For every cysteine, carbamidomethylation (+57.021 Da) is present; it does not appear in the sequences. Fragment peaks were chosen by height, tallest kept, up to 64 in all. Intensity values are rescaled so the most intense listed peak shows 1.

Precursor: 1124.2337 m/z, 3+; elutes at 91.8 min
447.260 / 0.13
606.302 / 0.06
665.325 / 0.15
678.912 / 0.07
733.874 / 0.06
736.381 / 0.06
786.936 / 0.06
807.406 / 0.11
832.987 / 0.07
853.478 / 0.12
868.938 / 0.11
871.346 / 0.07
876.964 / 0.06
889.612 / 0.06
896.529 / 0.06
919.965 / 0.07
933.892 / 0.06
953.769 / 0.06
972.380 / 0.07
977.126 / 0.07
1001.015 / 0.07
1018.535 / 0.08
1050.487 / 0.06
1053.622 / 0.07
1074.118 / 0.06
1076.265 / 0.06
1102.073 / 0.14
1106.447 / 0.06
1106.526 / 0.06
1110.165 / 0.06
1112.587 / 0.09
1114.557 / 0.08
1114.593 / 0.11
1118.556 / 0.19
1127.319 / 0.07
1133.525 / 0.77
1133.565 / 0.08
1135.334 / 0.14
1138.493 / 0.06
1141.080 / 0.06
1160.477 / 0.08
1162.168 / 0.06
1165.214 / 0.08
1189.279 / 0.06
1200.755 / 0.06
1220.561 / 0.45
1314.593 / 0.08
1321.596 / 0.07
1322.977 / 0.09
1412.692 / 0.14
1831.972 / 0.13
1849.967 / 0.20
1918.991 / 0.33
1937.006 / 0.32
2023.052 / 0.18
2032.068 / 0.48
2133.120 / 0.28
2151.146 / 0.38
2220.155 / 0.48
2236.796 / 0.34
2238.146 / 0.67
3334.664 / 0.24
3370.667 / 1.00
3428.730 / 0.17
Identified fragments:
m/z 447.260: y4
m/z 665.325: y6
m/z 807.406: y8
m/z 1133.525: y12
m/z 1220.561: y13
m/z 1321.596: y14
m/z 1114.593: b10
m/z 868.938: b16++
m/z 1849.967: b17
m/z 1937.006: b18
m/z 2151.146: b20
m/z 2238.146: b21
m/z 1831.972: b17-H2O
m/z 1918.991: b18-H2O
m/z 2032.068: b19-H2O
m/z 2133.120: b20-H2O
m/z 2220.155: b21-H2O
m/z 1118.556: precursor-NH3+++
m/z 3370.667: precursor
Match: VDSLERPFAVSITSYALSLTSPGGDAASMAQTK
Reliability: very likely
Lower-ranked matches: n/a
Modified residues: none
Chemical formula: C146H236N38O51S
Monoisotopic mass: 3369.6762 Da
Precursor error: +0.9 ppm
Matched intensity: 62%
Backbone bonds with an ion: 10 of 32
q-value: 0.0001
From protein: Complement C4-B (LOC106581002, A0A1S3NRS7)
Protein positions: 1168-1200
Order not shown by the fragments: V1-V10, S11-A16, P22-D25, S28-M29, A30-K33

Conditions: The protease used was trypsin. Instrument | timsTOF Pro.